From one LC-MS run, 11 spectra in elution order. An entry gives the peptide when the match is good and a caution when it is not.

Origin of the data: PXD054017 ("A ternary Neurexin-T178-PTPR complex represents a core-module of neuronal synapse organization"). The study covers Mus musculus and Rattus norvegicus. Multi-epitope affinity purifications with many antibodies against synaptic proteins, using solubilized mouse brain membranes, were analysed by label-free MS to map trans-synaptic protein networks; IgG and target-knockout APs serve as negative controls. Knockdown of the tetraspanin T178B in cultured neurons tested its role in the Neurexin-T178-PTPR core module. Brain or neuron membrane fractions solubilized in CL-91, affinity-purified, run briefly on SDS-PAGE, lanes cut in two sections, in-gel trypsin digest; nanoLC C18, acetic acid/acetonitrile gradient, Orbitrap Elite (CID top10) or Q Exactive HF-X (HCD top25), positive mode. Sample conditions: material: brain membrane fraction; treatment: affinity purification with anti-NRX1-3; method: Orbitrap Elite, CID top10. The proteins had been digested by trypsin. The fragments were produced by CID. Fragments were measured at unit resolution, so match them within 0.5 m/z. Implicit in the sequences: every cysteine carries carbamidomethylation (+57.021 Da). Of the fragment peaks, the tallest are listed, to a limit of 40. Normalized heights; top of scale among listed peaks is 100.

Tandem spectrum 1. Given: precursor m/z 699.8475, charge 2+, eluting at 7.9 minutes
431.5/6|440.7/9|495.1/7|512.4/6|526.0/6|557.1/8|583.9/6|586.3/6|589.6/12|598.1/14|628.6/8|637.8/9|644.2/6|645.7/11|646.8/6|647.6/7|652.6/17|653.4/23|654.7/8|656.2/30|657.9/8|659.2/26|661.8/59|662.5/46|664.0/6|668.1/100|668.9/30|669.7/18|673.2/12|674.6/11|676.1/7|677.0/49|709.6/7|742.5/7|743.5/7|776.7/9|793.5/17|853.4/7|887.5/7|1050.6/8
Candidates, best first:
1) RAGAGVGSHSS(fo)TQR - 20%
2) RAGAGVGSHS(fo)STQR - 10%
3) RAGAGVGSHSST(fo)QR - 10%
The site of the modification is ambiguous.
Marked peaks for the first candidate:
- b6, 512.4
- y12 2+, 586.3
- b8, 656.2
- b9, 793.5
- y8, 887.5

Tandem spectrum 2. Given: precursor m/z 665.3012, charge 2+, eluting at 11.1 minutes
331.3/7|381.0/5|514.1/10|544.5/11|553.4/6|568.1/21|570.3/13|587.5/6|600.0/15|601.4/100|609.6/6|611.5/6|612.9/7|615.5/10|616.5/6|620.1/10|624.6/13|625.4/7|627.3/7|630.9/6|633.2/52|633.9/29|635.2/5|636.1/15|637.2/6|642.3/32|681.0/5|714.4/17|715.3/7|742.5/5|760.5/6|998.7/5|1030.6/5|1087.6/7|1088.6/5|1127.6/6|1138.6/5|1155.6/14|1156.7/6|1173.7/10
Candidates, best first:
1) RPS(fo)SGGPCQAER - 15%
2) RPSS(fo)GGPCQAER - 15%
The site of the modification is ambiguous.
Marked peaks for the first candidate:
- y6 2+, 381.0
- b10 2+, 514.1
- b6-NH3, 553.4
- b6, 570.3
- y11 2+, 587.5
- y6-H2O, 742.5
- y6, 760.5
- a10, 998.7
- a11, 1127.6
- b11-NH3, 1138.6
- b11, 1155.6
- y11, 1173.7

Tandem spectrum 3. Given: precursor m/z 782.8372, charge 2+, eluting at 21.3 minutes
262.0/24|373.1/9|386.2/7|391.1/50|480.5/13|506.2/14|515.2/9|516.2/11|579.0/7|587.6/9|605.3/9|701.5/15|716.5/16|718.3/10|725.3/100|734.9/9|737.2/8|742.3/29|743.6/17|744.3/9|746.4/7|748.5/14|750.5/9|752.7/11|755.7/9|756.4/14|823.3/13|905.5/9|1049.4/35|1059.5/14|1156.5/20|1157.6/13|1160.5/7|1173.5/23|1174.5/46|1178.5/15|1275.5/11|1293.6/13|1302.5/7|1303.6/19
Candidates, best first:
1) N(deam)RDEGSYHVDESR - 99%
Molecular formula: C62H93N21O27
Marked peaks:
- y2, 262.0
- y3-H2O, 373.1
- y3, 391.1
- y4, 506.2
- b4, 516.2
- b10-H2O 2+, 579.0
- y5, 605.3
- y12 2+, 725.3
- y6, 742.3
- b7, 823.3
- y7, 905.5
- y9, 1049.4
- b9, 1059.5
- b10-H2O, 1156.5
- b10-H2O iso1, 1157.6
- y10-H2O, 1160.5
- b10, 1174.5
- y10, 1178.5
- y11-H2O or a11, 1275.5
- y11, 1293.6
- b11, 1303.6

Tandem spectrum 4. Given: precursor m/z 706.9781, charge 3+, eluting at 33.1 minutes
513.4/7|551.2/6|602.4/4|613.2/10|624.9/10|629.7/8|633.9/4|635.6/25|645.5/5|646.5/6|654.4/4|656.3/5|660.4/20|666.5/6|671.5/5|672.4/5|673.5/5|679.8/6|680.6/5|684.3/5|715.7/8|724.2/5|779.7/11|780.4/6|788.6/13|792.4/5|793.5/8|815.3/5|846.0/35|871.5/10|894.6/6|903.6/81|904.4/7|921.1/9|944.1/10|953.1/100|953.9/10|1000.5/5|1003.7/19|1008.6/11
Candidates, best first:
1) LTVDDQQAM(ox)TGQMAGDHT(fo)R - 80%
Marked peaks:
- y5, 613.2
- y11 2+, 624.9
- y17 3+, 635.6
- y12 2+, 660.4
- y6, 684.3
- y14 2+, 788.6
- y7, 815.3
- y15 2+, 846.0
- b8, 871.5
- y16 2+, 903.6
- y17 2+, 953.1
- y18 2+, 1003.7

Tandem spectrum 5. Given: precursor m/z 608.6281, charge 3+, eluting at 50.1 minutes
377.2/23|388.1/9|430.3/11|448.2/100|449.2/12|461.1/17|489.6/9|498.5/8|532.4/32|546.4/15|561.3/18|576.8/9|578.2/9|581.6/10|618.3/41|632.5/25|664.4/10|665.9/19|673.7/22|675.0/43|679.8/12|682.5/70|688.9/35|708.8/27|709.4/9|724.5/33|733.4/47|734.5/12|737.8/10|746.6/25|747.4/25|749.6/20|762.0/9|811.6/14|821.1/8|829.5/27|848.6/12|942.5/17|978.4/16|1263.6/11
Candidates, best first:
1) N(deam)SEEPYKEIDGIATTR - 95%
Molecular formula: C77H122N20O31
Marked peaks:
- y3, 377.2
- y4-H2O, 430.3
- y4, 448.2
- y4 iso1, 449.2
- b4, 461.1
- b8 2+, 489.6
- y13 3+, 498.5
- b9 2+, 546.4
- y5, 561.3
- y6, 618.3
- b11 2+, 632.5
- b12-H2O 2+, 679.8
- y12 2+, 682.5
- b12 2+, 688.9
- b13 2+, 724.5
- y7, 733.4
- y7 iso1, 734.5
- y14 2+, 811.6
- y8-NH3, 829.5
- b8, 978.4
- b11, 1263.6

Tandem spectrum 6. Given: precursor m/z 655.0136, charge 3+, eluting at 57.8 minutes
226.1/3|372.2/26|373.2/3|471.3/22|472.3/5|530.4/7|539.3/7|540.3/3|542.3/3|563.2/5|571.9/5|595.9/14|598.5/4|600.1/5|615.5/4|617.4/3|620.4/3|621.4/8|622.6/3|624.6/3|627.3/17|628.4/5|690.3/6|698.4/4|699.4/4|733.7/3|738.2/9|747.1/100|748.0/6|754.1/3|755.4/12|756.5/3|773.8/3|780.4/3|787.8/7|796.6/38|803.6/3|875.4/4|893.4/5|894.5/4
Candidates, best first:
1) (fo)-HNVADSQITTIGNLVPQK - 30%
2) HNVADS(fo)QITTIGNLVPQK - 5%
The site of the modification is ambiguous.
Marked peaks for the first candidate:
- y3, 372.2
- y3 iso1, 373.2
- y4, 471.3
- y4 iso1, 472.3
- b11-H2O 2+, 595.9
- b13 2+, 690.3
- y6, 698.4
- b14 2+, 747.1
- y7, 755.4
- y7 iso1, 756.5
- b7, 780.4
- b15 2+, 796.6
- b8-H2O, 875.4
- b8, 893.4

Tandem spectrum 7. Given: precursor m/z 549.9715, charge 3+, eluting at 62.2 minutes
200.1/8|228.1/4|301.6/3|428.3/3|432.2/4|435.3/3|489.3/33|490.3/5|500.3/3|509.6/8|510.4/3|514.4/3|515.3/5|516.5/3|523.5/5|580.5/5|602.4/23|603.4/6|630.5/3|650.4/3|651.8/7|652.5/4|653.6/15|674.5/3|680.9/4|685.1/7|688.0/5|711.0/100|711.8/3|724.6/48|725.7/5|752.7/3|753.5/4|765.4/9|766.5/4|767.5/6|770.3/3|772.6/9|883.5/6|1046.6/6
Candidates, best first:
1) NLDLKGELYIGGLS(fo)K - 85%
Molecular formula: C74H122N18O24
Marked peaks:
- a2, 200.1
- b2, 228.1
- y6 2+, 301.6
- a4, 428.3
- y4, 432.2
- y5, 489.3
- y5 iso1, 490.3
- b10 2+, 580.5
- y6, 602.4
- y6 iso1, 603.4
- y12 2+, 653.6
- y13 2+, 711.0
- y7, 765.4
- y7 iso1, 766.5
- y14 2+, 767.5
- b7, 770.3
- b8, 883.5
- b9, 1046.6

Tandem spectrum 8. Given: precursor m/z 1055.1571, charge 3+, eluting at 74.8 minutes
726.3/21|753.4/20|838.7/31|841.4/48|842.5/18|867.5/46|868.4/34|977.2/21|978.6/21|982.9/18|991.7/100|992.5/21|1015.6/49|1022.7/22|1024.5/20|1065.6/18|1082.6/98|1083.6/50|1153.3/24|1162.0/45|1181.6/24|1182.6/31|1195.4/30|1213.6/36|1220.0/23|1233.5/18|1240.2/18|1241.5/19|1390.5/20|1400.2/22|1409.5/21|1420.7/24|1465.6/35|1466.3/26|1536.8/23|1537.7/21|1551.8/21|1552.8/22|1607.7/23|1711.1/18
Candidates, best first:
1) TLGYQYDPEQLDLAEN(deam)MVSQNDGSFISK - 45%
2) TLGYQYDPEQLDLAENMVSQN(deam)DGSFISK - 20%
3) TLGYQYDPEQLDLAENMVSQ(deam)NDGSFISK - 10%
4) TLGYQYDPEQLDLAENMVSQNDGSFISK selected as M+1 - 10%
Marked peaks for the first candidate:
- b6, 726.3
- y7, 753.4
- b7, 841.4
- b7 iso1, 842.5
- y8, 867.5
- y9-NH3, 978.6
- b17-H2O 2+, 982.9
- b17 2+, 991.7
- y10-NH3, 1065.6
- y10, 1082.6
- y10 iso1, 1083.6
- y21 2+, 1162.0
- y11, 1181.6
- b10, 1195.4
- y22 2+, 1220.0
- b25-H2O 2+, 1400.2
- b25 2+ or y13-H2O, 1409.5
- b26 2+, 1465.6
- b13, 1536.8
- b13 iso1, 1537.7
- b14, 1607.7

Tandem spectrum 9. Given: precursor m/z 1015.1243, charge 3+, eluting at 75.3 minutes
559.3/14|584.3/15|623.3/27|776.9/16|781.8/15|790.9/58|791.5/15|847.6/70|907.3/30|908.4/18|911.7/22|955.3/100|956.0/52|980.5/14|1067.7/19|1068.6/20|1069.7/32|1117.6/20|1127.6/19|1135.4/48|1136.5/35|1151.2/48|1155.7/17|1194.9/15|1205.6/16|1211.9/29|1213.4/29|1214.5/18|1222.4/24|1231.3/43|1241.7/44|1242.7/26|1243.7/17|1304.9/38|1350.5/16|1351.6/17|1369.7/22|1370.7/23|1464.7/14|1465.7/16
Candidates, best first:
1) GSEYFCYDLSQNPIQSSSDEITLS(fo)FK - 25%
2) GSEYFCYDLSQNPIQSSSDEIT(fo)LSFK - 10%
The site of the modification is ambiguous.
Marked peaks for the first candidate:
- b5, 584.3
- y5, 623.3
- y14 2+, 790.9
- y15 2+, 847.6
- b7, 907.3
- b7 iso1, 908.4
- y16 2+, 911.7
- y17 2+, 955.3
- y8, 980.5
- y9, 1067.7
- b9, 1135.4
- b9 iso1, 1136.5
- y11, 1241.7
- y11 iso1, 1242.7
- b11, 1350.5
- y12-H2O, 1351.6
- y12, 1369.7
- y12 iso1, 1370.7
- b12, 1464.7
- y13-NH3, 1465.7

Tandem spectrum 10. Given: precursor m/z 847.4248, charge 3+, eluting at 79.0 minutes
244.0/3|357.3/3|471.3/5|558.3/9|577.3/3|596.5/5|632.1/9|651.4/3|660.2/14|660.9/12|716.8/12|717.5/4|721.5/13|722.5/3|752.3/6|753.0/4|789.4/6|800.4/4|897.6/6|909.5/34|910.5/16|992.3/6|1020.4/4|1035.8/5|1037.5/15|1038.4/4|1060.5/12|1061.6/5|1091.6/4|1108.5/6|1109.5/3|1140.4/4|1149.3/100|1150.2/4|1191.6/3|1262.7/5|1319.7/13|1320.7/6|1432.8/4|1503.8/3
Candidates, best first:
1) (fo)-NLDLKGDLYMAGLAQGMYSNLPK - 50%
2) NLDLK(fo)GDLYMAGLAQGMYSNLPK - 30%
The site of the modification is ambiguous.
Marked peaks for the first candidate:
- y2, 244.0
- y3, 357.3
- y4, 471.3
- y5, 558.3
- b10 2+, 596.5
- b11 2+, 632.1
- b12 2+, 660.2
- b13 2+, 716.8
- y6, 721.5
- y6 iso1, 722.5
- b14 2+, 752.3
- b8, 897.6
- y8, 909.5
- y9, 1037.5
- y9 iso1, 1038.4
- b9, 1060.5
- b9 iso1, 1061.6
- y10-NH3, 1091.6
- y10, 1108.5
- y10 iso1, 1109.5
- b21 2+, 1149.3
- b10, 1191.6
- b11, 1262.7
- b12, 1319.7
- b12 iso1, 1320.7
- b13, 1432.8
- b14, 1503.8

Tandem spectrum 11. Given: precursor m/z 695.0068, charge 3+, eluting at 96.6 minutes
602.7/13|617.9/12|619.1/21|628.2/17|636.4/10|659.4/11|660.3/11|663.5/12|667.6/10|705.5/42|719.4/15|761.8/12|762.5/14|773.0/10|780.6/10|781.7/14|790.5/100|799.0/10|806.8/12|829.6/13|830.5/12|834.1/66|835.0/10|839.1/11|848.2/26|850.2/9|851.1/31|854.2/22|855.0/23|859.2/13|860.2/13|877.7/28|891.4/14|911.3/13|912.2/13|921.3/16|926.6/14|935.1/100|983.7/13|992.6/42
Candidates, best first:
1) VDSS(fo)SGLGDYLELHIHQGK - 45%
2) VDSSS(fo)GLGDYLELHIHQGK - 20%
3) VDS(fo)SSGLGDYLELHIHQGK - 20%
The site of the modification is ambiguous.
Marked peaks for the first candidate:
- y12 2+, 705.5
- y6, 719.4
- y13 2+, 761.8
- y14 2+, 790.5
- y15 2+, 834.1
- y16 2+, 891.4
- y17 2+, 935.1
- y18 2+, 992.6